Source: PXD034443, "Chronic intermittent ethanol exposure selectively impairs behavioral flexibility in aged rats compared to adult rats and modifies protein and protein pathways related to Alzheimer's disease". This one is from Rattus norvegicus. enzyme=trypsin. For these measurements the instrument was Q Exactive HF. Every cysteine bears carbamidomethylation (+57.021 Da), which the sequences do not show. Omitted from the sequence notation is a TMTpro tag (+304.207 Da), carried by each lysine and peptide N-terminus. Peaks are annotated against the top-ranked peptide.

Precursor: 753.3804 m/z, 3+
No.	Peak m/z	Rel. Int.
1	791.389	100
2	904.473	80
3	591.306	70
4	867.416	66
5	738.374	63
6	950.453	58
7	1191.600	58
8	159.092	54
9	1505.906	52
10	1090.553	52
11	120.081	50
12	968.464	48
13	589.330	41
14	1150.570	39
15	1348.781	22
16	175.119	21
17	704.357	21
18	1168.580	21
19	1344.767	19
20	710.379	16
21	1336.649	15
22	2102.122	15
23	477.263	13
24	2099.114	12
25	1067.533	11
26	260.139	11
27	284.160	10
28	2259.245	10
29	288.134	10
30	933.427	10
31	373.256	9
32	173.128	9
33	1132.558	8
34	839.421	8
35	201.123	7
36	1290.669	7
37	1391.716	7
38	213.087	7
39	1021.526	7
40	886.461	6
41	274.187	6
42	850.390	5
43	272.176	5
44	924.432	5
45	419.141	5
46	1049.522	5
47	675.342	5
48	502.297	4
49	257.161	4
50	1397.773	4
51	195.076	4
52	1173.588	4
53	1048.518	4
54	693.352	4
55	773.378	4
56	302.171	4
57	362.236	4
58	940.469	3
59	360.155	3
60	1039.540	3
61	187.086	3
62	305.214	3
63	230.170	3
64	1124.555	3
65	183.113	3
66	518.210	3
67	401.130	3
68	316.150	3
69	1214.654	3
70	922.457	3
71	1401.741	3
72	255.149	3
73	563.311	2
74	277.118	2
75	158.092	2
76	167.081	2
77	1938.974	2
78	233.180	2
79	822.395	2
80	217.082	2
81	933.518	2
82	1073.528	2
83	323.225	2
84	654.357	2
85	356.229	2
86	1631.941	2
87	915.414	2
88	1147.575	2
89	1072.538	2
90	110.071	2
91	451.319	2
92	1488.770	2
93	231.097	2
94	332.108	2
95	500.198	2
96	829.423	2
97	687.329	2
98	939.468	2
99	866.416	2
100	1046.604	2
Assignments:
120.081  immonium F
158.092  y1-NH3
159.092  immonium W
173.128  int. TV-CO
175.119  y1
183.113  int. TV-H2O
201.123  int. TV
213.087  int. ET-H2O
217.082  int. SE
231.097  int. ET
257.161  y2-NH3
260.139  int. TW-CO
274.187  y2
277.118  int. FE
284.160  int. TVT-H2O
288.134  int. TW
302.171  int. TVT
305.214  intact tag
316.150  int. LSD
332.108  int. DSE
356.229  y3-NH3
362.236  b1
373.256  y3
419.141  int. SDSE
477.263  b2
502.297  y4
563.311  a3
589.330  y5
591.306  b3
687.329  y6-NH3
704.357  y6
710.379  a4
738.374  b4
773.378  y7-H2O
791.389  y7
839.421  a5
850.390  b5-NH3
867.416  b5
886.461  y8-H2O
904.473  y8
940.469  a6
950.453  b6-H2O
968.464  b6
1039.540  a7
1049.522  b7-H2O
1067.533  b7
1072.538  y9-H2O
1073.528  y9-NH3
1090.553  y9
1150.570  b8-H2O
1168.580  b8
1173.588  y10-H2O
1191.600  y10
1290.669  y11
1336.649  b9-H2O
1391.716  y12
Potential peptides:
  GDNFETVTWLSDSEVVR | 99%
Modifications: only the fixed ones; Formula: C93[13C]7H153N23[15N]2O34; Explained intensity: 81%; Bonds covered: 16 of 16